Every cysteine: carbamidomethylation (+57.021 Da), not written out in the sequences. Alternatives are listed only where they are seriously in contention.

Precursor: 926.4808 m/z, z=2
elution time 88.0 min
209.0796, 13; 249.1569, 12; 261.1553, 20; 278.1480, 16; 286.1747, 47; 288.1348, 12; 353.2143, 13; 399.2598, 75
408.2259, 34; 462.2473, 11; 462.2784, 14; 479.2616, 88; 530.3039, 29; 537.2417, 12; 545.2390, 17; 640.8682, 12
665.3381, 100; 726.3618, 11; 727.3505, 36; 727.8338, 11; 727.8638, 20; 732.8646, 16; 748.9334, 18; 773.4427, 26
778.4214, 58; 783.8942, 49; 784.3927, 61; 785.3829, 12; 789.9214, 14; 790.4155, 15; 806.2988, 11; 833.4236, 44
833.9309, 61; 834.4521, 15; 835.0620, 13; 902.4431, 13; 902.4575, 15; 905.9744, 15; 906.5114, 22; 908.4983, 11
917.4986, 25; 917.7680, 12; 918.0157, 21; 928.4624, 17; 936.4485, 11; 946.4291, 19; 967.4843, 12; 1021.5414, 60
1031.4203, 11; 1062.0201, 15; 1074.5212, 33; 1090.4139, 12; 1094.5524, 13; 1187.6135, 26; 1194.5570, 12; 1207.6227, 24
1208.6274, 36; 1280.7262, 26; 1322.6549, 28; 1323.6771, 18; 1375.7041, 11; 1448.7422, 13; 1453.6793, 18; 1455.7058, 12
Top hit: SVVLMDWDKIWAFNK [0.99]
Theoretical neutral mass: 1850.9389 Da; Share of listed intensity explained: 59%; Bond coverage: 12 of 14; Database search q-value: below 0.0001; Precursor neutral mass: 1850.947 Da; Order not shown by the fragments: S1-V2, N14-K15
Labelled peaks:
261.1553  y2
286.1747  b3
399.2598  b4
408.2259  y3
479.2616  y4
530.3039  b5
665.3381  y5
727.3505  y11²⁺
778.4214  y6
783.8942  y12²⁺
784.3927  y12²⁺+i
833.4236  y13²⁺
833.9309  y13²⁺+i
906.5114  y7
946.4291  b8
1021.5414  y8
1074.5212  b9
1187.6135  b10
1207.6227  y9
1322.6549  y10
1453.6793  y11

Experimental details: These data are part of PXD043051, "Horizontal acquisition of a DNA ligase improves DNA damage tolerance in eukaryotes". Sample: Adineta vaga. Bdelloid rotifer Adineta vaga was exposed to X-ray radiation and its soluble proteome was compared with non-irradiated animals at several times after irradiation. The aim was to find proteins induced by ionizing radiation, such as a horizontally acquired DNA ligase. Digestion of the proteins employed trypsin. Analysis was carried out on timsTOF Pro.